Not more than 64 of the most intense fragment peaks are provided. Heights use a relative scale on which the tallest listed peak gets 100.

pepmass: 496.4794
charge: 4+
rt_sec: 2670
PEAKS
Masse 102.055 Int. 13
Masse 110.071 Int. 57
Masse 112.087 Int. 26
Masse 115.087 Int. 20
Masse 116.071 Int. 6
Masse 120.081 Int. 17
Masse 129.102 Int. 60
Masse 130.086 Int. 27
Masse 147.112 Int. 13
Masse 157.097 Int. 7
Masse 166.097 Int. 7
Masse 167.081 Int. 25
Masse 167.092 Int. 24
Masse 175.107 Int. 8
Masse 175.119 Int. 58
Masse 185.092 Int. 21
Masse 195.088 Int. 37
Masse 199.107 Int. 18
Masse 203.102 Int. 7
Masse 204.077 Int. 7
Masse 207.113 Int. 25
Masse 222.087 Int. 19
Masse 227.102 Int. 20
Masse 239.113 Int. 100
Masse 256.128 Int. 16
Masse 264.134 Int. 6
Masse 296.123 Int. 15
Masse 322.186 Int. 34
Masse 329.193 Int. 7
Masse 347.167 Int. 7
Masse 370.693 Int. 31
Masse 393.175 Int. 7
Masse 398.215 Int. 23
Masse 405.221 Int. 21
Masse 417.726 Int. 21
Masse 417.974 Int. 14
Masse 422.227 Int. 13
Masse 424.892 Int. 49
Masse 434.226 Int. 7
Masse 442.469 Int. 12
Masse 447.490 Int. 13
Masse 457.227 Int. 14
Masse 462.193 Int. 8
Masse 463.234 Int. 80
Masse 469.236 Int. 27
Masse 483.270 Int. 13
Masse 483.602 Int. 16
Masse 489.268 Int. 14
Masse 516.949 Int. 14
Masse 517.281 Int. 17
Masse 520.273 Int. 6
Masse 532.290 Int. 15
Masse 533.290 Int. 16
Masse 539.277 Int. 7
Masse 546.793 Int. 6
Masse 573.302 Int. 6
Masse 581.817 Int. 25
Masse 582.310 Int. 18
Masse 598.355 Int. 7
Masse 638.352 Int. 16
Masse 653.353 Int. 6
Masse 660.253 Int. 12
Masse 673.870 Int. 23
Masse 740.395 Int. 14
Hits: {"THTTALAGRS(ph)PS(ph)PASGRR": "50%", "THTT(ph)ALAGRSPS(ph)PASGRR": "15%", "THT(ph)TALAGRSPS(ph)PASGRR": "10%"}
The doubt is over which residue is modified.
Peak assignments (best match): y1 (175.12), y3+++ (130.09), y6++ (322.19), b2 (239.11), y8-H3PO4++ (405.22), internal PAS (256.13), imm(H) (110.07), imm(R-NH3) (112.09)

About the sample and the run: The sample was sourced from Homo sapiens. Recorded for this sample: health: multiple myeloma; strain: AMO-1; extract: phosphopeptide enrichment (Fe3+-IMAC). Proteolysis was carried out with trypsin. The peptide ions were fragmented by HCD; the mass spectrometer was Q Exactive Plus.